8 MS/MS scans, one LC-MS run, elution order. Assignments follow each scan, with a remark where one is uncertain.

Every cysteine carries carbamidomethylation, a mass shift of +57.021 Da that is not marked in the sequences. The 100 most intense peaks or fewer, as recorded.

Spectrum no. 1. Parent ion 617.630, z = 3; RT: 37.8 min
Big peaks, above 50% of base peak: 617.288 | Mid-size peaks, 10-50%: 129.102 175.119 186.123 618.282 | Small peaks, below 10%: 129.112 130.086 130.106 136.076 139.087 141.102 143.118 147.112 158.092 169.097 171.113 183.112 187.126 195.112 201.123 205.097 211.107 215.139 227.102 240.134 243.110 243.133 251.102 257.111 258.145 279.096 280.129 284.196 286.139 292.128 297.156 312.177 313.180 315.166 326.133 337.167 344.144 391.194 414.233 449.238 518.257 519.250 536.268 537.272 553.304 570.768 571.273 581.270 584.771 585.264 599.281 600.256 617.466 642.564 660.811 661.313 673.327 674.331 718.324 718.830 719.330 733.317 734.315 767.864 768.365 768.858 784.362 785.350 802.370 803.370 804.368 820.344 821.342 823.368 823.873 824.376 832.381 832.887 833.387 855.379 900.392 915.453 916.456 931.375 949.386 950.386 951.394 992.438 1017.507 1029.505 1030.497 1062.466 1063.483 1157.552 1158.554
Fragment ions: 129.112 immonium R | 136.076 immonium Y | 158.092 y1-NH3 | 169.097 b2-NH3 | 175.119 y1 | 186.123 b2 | 187.126 b2 M+1 | 215.139 internal LE-CO | 240.134 internal KE-H2O | 243.110 internal QN | 243.133 internal LE | 251.102 internal DY-CO | 258.145 internal KE | 279.096 internal DY | 292.128 internal YQ | 297.156 b3-H2O | 312.177 y2 | 313.180 y2 M+1 | 315.166 b3 | 326.133 internal EVD-H2O | 337.167 y5^2 | 344.144 internal EVD | 414.233 b4 | 449.238 y3 | 518.257 y4-H2O | 536.268 y4 | 537.272 y4 M+1 | 570.768 y9-NH3^2 | 571.273 y9-NH3^2 M+1 | 660.811 y10^2 | 661.313 y10^2 M+1 | 673.327 y5 | 674.331 y5 M+1 | 718.324 y11^2 | 718.830 y11^2 M+1 | 719.330 y11^2 M+2 | 767.864 y12^2 | 768.365 y12^2 M+1 | 784.362 y6-H2O | 785.350 y6-NH3 | 802.370 y6 | 803.370 y6 M+1 | 804.368 y6 M+2 | 823.368 y13-H2O^2 | 823.873 y13-NH3^2 | 824.376 y13-NH3^2 M+1 | 832.381 y13^2 | 832.887 y13^2 M+1 | 833.387 y13^2 M+2 | 915.453 y7 | 916.456 y7 M+1 | 1029.505 y8 | 1157.552 y9 | 1158.554 y9 M+1
Proposed peptide: GKEVDYQNLEHSHHR picked at isotope +2
Match confidence: 99%
Not ruled out: none close
Molecular formula: C78H117N27O26
Calculated mass: 1847.8663 Da
Precursor neutral mass: 1849.868 Da (M+2 peak)
Order not fixed by the main ion series: G1-K2

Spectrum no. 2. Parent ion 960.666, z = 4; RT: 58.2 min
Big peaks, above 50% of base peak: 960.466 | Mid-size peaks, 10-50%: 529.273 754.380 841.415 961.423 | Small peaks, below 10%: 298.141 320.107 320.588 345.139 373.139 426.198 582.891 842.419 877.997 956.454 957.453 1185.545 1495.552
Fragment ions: 298.141 internal EPA | 345.139 a4 | 373.139 b4 | 426.198 internal PAEQ | 529.273 y4 | 754.380 y6 | 841.415 y7 | 842.419 y7 M+1 | 956.454 y8 | 957.453 y8 M+1 | 1185.545 y10
Proposed peptide: GEGEPAEQSGDLDAHCGGVDGEGKETAQTDSPQPQER picked at isotope +1
Match confidence: 60%
Not ruled out: none close
Precursor neutral mass: 3838.635 Da (M+1 peak)

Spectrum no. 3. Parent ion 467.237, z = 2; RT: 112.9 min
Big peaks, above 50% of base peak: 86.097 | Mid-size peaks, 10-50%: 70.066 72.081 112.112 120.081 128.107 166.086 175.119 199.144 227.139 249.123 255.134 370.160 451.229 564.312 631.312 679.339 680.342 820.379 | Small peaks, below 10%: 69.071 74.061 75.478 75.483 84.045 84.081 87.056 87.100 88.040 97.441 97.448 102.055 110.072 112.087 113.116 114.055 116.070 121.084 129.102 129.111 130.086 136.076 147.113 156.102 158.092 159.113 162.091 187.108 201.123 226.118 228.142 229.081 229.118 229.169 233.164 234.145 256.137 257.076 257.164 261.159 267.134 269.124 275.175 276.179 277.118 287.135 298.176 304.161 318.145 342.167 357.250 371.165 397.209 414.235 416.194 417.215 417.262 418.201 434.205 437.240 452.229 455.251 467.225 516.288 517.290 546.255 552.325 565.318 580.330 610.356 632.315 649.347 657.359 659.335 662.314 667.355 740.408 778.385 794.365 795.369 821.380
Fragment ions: 84.045 immonium E-H2O | 86.097 immonium L/I | 87.100 immonium L/I M+1 | 88.040 immonium D | 102.055 immonium E | 112.087 immonium R-NH3 | 112.112 a1 | 113.116 a1 M+1 | 120.081 immonium F | 121.084 immonium F M+1 | 158.092 y1-NH3 | 175.119 y1 | 201.123 internal DI-CO | 227.139 a2 | 228.142 a2 M+1 | 229.118 internal DI | 233.164 internal IF-CO | 249.123 internal FE-CO | 255.134 b2 | 256.137 b2 M+1 | 261.159 internal IF | 277.118 internal FE | 287.135 y2-NH3 | 304.161 y2 | 342.167 a3 | 370.160 b3 | 371.165 b3 M+1 | 434.205 y3-NH3 | 451.229 y3 | 452.229 y3 M+1 | 564.312 y4 | 565.318 y4 M+1 | 662.314 y5-NH3 | 679.339 y5 | 680.342 y5 M+1 | 794.365 y6 | 795.369 y6 M+1
Proposed peptide: [Delta:H(2)C(2)]-IDDIFER
Match confidence: 85%
Not ruled out: none close
Calculated mass: 932.4603 Da
Precursor neutral mass: 932.459 Da
Order not fixed by the main ion series: none

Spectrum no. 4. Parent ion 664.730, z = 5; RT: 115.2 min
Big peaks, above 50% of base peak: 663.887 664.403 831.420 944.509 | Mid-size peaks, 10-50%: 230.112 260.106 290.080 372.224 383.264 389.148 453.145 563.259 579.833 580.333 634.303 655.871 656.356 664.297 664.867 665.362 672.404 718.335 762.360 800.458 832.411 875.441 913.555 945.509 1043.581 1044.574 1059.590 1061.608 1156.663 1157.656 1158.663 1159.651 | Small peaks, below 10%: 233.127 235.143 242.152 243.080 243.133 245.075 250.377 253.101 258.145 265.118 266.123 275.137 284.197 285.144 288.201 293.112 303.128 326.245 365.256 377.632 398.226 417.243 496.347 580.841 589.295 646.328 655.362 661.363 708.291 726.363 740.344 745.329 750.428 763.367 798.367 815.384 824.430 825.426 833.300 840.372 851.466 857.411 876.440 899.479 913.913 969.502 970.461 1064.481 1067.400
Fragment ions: 258.145 y2-NH3 | 260.106 b2 | 372.224 y3 | 389.148 b3 | 453.145 internal CEY | 579.833 y10^2 | 580.333 y10^2 M+1 | 750.428 y6 | 851.466 y7 | 1061.608 y9 | 1158.663 y10
Proposed peptide: VCEYVGTLEHTHFSDGISQPPLTIHQPQK picked at isotope +1
Match confidence: 90%
Not ruled out: none close
Molecular formula: C147H224N40O46S
Calculated mass: 3317.6139 Da
From protein: Brefeldin A-inhibited guanine nucleotide-exchange protein 3 (Arfgef3, Q3UGY8)
Precursor neutral mass: 3318.614 Da (M+1 peak)
Order not fixed by the main ion series: V1-C2, Y4-Q19, P21-L22, I24-Q26, P27-K29

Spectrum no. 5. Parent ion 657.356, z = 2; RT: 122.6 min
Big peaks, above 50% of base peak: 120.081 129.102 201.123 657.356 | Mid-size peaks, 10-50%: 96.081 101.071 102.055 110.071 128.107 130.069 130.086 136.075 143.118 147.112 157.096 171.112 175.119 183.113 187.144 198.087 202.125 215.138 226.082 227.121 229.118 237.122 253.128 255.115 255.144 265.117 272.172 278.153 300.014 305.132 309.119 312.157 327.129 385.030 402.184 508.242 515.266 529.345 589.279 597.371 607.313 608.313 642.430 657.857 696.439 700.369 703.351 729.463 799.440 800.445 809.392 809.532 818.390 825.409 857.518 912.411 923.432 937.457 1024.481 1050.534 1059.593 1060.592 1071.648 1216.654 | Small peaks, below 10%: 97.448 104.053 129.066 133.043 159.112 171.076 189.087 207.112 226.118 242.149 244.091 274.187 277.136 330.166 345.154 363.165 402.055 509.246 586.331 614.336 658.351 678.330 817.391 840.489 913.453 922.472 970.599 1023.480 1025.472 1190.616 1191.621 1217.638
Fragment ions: 96.081 a1 | 104.053 immonium M | 120.081 immonium F | 175.119 y1 | 227.121 a2 | 255.115 b2 | 255.144 y2-NH3 | 272.172 y2 | 402.184 b3 | 515.266 b4 | 586.331 y5 | 614.336 b5 | 657.356 parent^2 | 657.857 parent^2 M+1 | 700.369 y6 | 799.440 y7 | 800.445 y7 M+1 | 1059.593 y9 | 1060.592 y9 M+1
Proposed peptide: [Delta:H(2)C(2)]-PMFIVNTNVPR
Match confidence: 75%
Not ruled out: none close
Precursor neutral mass: 1312.697 Da

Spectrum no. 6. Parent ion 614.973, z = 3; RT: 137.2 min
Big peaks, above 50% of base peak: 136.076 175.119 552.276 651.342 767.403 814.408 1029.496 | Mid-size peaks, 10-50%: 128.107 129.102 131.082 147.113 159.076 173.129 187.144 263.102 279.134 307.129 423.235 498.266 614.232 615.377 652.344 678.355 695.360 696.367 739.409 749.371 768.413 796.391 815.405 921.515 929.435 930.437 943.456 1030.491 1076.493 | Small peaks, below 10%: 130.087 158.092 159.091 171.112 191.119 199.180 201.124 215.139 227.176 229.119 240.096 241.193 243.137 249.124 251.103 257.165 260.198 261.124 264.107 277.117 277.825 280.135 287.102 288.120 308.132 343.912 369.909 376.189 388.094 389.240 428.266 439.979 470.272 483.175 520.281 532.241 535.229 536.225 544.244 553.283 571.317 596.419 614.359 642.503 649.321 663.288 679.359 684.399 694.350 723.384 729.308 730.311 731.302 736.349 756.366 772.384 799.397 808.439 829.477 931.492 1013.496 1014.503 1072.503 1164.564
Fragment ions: 136.076 immonium Y | 158.092 y1-NH3 | 175.119 y1 | 201.124 internal VE-CO | 229.119 internal VE | 249.124 internal FT | 263.102 internal FD | 264.107 internal FD M+1 | 277.117 internal EF | 376.189 internal VEF | 423.235 y3 | 470.272 a4 | 498.266 b4 | 532.241 internal PTAFD | 552.276 y4 | 553.283 y4 M+1 | 651.342 y5 | 652.344 y5 M+1 | 678.355 b6-H2O | 679.359 b6-H2O M+1 | 696.367 b6 | 739.409 a7 | 767.403 b7 | 768.413 b7 M+1 | 796.391 y6-H2O | 814.408 y6 | 815.405 y6 M+1 | 929.435 y7 | 930.437 y7 M+1 | 1029.496 b9 | 1030.491 b9 M+1 | 1076.493 y8
Proposed peptide: [Acetyl]-GRELPTAFDYVEFTR
Match confidence: 70%
Not ruled out: none close
Precursor neutral mass: 1841.897 Da

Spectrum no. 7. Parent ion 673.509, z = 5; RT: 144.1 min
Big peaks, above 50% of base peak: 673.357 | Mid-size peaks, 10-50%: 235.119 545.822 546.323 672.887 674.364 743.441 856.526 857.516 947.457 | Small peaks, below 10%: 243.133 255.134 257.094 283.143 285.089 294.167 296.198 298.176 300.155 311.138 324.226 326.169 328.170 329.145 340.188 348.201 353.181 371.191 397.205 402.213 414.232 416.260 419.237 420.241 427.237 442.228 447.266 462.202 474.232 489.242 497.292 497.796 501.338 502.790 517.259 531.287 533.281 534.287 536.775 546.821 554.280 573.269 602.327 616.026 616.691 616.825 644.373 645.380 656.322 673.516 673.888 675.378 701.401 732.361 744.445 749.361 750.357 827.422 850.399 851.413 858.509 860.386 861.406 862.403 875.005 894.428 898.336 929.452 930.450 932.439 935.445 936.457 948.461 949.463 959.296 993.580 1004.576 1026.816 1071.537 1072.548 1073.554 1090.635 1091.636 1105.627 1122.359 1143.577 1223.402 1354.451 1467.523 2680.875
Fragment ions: 298.176 internal TPV | 300.155 internal ADL | 311.138 b4-H2O | 324.226 internal PLI | 326.169 internal DPL | 329.145 b4 | 371.191 internal AADL | 402.213 y3-NH3 | 414.232 a5 | 419.237 y3 | 420.241 y3 M+1 | 442.228 b5 | 474.232 y8^2 | 533.281 y4 | 534.287 y4 M+1 | 573.269 b6 | 749.361 y6 | 850.399 y7 | 898.336 b16^2 | 929.452 y8-H2O | 930.450 y8-H2O M+1 | 947.457 y8 | 948.461 y8 M+1 | 949.463 y8 M+2 | 1143.577 y10
Proposed peptide: AAADLMTYCDAHACEDPLITPVPTSENPFR picked at isotope +1
Match confidence: 90%
Not ruled out: none close
Molecular formula: C144H220N38O49S3
Calculated mass: 3361.5053 Da
From protein: Guanine nucleotide-binding protein G(I)/G(S)/G(O) subunit gamma-3 (Gng3, P63216)
Precursor neutral mass: 3362.509 Da (M+1 peak)
Order not fixed by the main ion series: A1-D4, T7-D16, P17-T20, P21-V22, S25-E26, P28-R30

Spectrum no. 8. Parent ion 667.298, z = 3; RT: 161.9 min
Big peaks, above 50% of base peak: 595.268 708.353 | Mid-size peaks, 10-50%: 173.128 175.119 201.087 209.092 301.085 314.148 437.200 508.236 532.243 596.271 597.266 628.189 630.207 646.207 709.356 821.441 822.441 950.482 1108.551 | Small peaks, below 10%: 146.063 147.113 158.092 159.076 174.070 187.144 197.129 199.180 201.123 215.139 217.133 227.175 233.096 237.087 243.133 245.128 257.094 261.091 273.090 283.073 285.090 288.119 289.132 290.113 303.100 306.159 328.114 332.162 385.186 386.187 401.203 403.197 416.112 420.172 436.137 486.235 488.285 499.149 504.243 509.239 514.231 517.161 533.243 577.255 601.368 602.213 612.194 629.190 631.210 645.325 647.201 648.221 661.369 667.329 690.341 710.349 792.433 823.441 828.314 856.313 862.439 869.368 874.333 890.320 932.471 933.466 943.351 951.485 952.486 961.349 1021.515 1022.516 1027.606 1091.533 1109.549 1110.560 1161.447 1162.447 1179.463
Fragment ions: 146.063 a1 | 158.092 y1-NH3 | 159.076 internal SA | 173.128 internal LS-CO | 175.119 y1 | 199.180 internal LL-CO | 201.087 internal AE | 201.123 internal LS | 215.139 internal EL-CO | 217.133 internal PF-CO | 227.175 internal LL | 243.133 internal EL | 245.128 internal PF | 285.090 b2-H2O | 288.119 internal SAE | 289.132 y2-NH3 | 303.100 b2 | 306.159 y2 | 314.148 internal PFS-H2O | 332.162 internal PFS | 401.203 internal SAEL | 403.197 internal PFSA | 420.172 y3-NH3 | 437.200 y3 | 508.236 y4 | 509.239 y4 M+1 | 532.243 internal PFSAE | 533.243 internal PFSAE M+1 | 577.255 y5-H2O | 595.268 y5 | 596.271 y5 M+1 | 630.207 b5-H2O | 631.210 b5-H2O M+1 | 645.325 internal PFSAEL | 648.221 b5 | 690.341 y6-H2O | 708.353 y6 | 709.356 y6 M+1 | 821.441 y7 | 822.441 y7 M+1 | 823.441 y7 M+2 | 874.333 b7-H2O | 932.471 y8-H2O | 950.482 y8 | 951.485 y8 M+1 | 952.486 y8 M+2 | 1021.515 y9 | 1022.516 y9 M+1 | 1108.551 y10 | 1109.549 y10 M+1 | 1110.560 y10 M+2 | 1161.447 b10-H2O | 1162.447 b10-H2O M+1
Proposed peptide: [Acetyl]-MEDTEPFSAELLSAMMR
Match confidence: 80%
Not ruled out: none close
Precursor neutral mass: 1998.872 Da

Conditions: Sample origin: Mus musculus. Conditions of this sample: material: whole brain lysate immunoprecipitate; treatment: anti-Gαo IP, GDP; dose: 100 µM nucleotide; extract: gel plug in-gel tryptic digest. Enzymatic digestion was performed using trypsin. For these measurements the instrument was Q Exactive Plus and fragmentation was done by HCD.